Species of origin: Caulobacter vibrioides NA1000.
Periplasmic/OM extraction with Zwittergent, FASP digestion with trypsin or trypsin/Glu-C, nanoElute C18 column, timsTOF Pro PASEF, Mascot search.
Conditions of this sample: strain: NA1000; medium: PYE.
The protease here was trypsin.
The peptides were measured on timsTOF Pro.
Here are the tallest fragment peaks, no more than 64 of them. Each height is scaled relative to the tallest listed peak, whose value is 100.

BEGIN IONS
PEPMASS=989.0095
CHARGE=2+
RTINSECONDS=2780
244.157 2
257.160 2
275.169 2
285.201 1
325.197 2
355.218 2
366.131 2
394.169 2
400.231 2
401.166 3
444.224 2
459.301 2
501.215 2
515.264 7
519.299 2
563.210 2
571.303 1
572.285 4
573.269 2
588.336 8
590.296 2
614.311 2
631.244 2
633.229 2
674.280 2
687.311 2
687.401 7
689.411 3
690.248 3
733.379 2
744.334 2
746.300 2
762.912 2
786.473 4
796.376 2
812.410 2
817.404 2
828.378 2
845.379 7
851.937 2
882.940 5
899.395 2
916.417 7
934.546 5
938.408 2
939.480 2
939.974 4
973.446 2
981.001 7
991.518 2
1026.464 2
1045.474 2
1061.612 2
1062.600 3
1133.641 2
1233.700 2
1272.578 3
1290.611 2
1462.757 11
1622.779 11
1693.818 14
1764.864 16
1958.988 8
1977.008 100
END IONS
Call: VIAAC(cam)GN(deam)GTAGAFVVEALQK (strong, 95%)
PTMs: carbamidomethylation on C5 and deamidation on N7
Elemental formula: C86H141N23O28S
Theoretical neutral mass: 1976.0037 Da
Mass error: +0.4 ppm
Explained intensity: 72%
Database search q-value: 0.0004
From protein: Phosphomannomutase/phosphoglucomutase (CCNA_02347, A0A0H3CAF5)
Residues: 191-210
Precursor neutral mass: 1976.004 Da
Order not shown by the fragments: A12-F13, A17-L18, Q19-K20
Identified fragments:
257.160: y2-H2O
275.169: y2
459.301: y4
515.264: b5
571.303: y5-NH3
572.285: b6
588.336: y5
687.311: b7
687.401: y6
744.334: b8
786.473: y7
845.379: b9
882.940: y18++
899.395: b10-NH3
916.417: b10
939.480: y19++
939.974: y19++ isotope
973.446: b11
1026.464: b12-H2O
1061.612: y10
1233.700: y12
1290.611: b14
1462.757: y15
1622.779: y16
1693.818: y17
1764.864: y18
1977.008: prec